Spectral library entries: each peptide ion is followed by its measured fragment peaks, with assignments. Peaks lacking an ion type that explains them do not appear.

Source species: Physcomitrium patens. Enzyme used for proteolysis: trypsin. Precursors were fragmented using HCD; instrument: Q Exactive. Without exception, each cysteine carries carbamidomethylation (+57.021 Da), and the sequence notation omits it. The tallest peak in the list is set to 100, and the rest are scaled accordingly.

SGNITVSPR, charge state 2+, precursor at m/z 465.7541
145.061 22 b2
175.119 20 y1
259.104 46 b3
359.203 28 y3
458.271 42 y4
559.320 100 y5
672.404 17 y6
How sure: confident

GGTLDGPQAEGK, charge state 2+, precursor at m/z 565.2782
129.103 25 y1-H2O
147.113 22 y1
198.087 18 b3-H2O
204.135 36 y2
216.098 55 b3
315.166 19 y6++
404.214 15 y4
629.322 13 y6
686.346 81 y7
801.377 100 y8
914.452 17 y9
How sure: confident